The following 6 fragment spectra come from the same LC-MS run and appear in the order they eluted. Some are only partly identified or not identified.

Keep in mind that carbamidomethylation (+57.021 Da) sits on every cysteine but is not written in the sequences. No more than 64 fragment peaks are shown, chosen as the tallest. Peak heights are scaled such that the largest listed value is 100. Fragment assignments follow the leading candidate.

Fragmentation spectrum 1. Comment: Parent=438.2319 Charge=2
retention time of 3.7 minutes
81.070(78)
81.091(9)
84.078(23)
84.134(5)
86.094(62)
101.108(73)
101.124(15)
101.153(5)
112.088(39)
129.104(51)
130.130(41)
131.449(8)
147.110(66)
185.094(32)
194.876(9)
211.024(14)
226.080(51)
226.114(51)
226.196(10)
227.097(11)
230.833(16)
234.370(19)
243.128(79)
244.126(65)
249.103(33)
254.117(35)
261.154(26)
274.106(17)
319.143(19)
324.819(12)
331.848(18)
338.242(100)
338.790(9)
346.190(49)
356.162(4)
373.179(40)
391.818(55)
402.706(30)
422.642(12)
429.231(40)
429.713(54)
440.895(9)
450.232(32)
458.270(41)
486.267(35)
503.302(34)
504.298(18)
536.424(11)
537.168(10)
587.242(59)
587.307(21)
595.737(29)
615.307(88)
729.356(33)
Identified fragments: b5 = 615.31, immonium K = 101.11, y2-NH3 = 244.13, immonium L/I = 86.09, prec-NH3^2 = 429.71, a4 = 458.27, prec-H2O^2 = 429.23, b3 = 373.18, b4 = 486.27, b6 = 729.36, y2 = 261.15, b3-NH3 = 356.16
Peptide candidates:
* RSELENK (more likely than not)
Measured neutral mass: 874.449 Da

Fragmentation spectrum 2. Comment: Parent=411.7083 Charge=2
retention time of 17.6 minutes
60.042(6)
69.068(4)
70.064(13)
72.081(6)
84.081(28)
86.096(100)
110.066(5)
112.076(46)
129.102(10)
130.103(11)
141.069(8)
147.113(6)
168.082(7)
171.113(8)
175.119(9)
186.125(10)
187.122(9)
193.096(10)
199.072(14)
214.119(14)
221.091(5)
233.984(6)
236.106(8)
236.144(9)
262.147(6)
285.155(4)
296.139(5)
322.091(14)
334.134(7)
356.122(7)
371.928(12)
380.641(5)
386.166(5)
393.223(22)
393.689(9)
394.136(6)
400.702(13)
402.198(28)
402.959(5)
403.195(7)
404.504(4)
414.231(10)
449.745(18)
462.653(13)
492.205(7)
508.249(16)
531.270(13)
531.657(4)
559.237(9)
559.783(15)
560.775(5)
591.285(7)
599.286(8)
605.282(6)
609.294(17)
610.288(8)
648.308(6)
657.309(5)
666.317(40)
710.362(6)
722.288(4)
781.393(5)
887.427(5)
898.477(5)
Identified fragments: none
Peptide candidates: unidentified
Measured neutral mass: 821.402 Da

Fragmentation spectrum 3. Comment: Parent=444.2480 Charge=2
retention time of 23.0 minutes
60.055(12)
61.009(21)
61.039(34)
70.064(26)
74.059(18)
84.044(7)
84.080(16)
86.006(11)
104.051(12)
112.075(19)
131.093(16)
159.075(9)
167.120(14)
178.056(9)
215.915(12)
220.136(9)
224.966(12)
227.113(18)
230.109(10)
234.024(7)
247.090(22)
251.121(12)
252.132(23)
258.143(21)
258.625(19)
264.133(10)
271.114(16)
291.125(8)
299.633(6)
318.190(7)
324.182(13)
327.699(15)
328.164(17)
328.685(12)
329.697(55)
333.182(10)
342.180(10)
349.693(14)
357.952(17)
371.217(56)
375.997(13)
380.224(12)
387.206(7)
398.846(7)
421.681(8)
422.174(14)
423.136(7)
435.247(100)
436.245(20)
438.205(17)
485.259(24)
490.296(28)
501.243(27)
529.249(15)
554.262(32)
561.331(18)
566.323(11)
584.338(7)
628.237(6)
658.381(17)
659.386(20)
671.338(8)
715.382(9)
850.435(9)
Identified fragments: prec-H2O^2 = 435.25, y7-H2O^2 = 371.22, y6^2 = 329.70, y4 = 490.30, immonium P = 70.06, y5 = 561.33, immonium T = 74.06, y6 = 658.38, y7^2 = 380.22, b3 = 230.11
Peptide candidates:
* AGTPALTTR (less likely)
Measured neutral mass: 886.481 Da

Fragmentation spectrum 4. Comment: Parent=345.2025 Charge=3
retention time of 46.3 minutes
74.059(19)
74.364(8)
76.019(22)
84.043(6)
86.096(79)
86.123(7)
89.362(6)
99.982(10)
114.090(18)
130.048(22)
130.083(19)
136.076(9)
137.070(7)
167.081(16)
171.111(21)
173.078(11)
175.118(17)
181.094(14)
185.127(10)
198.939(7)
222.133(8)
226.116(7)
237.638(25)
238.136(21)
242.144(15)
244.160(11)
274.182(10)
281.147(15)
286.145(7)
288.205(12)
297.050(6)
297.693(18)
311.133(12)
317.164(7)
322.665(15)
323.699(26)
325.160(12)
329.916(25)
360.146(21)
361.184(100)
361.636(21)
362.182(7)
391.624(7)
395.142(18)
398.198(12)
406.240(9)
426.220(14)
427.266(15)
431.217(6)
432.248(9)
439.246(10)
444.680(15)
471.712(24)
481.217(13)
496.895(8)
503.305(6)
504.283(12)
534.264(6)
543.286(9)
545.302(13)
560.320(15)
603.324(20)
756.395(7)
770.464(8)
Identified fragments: none
Peptide candidates: no reliable match
Measured neutral mass: 1032.586 Da

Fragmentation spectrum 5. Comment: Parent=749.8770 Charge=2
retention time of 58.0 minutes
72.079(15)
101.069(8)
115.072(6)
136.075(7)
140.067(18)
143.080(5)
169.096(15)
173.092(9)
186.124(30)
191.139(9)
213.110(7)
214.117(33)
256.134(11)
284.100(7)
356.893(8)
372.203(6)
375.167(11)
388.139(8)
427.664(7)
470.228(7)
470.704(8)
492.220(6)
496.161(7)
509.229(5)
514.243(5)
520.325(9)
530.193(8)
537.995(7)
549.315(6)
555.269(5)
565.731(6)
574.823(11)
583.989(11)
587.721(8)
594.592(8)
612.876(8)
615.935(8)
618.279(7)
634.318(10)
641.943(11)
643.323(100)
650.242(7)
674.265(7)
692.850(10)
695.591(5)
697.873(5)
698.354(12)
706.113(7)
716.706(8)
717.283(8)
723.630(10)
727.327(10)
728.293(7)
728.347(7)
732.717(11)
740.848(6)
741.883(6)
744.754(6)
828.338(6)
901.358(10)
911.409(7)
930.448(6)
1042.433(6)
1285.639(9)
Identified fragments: none
Peptide candidates: unidentified
Measured neutral mass: 1497.739 Da

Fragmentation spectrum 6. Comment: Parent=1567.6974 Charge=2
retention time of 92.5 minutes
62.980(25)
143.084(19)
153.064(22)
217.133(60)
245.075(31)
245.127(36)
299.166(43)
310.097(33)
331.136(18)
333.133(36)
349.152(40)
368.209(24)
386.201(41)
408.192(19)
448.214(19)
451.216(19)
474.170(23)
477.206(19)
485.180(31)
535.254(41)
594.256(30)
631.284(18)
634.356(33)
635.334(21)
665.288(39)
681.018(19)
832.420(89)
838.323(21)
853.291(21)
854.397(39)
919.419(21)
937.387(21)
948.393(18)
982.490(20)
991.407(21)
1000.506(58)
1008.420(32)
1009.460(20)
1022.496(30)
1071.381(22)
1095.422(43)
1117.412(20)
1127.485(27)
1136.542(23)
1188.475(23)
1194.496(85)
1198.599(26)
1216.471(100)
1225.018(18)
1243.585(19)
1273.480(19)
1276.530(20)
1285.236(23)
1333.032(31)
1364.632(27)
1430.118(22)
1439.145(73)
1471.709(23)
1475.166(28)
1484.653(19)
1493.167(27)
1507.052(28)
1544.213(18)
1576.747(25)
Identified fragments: none
Peptide candidates: unassigned
Measured neutral mass: 3133.380 Da

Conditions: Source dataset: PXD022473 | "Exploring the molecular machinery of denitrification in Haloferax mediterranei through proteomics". Sample from Haloferax mediterranei ATCC 33500. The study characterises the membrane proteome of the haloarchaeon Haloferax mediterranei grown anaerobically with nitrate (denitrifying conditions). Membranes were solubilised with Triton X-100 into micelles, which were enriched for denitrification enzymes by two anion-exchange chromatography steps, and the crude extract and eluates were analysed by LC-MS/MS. The sample: strain: R-4 (ATCC 33500); material: membrane fraction (detergent micelles); genotype: wild type; treatment: anaerobic with 50 mM nitrate (denitrifying); time: 6 days anaerobic incubation; medium: 20% salt water with 0.5% yeast extract; extract: Triton X-100 solubilised membrane proteins; method: reversed-phase peptide LC, positive ESI QTOF, Auto MS/MS. Digestion was done with trypsin. Fragmentation was done with CID.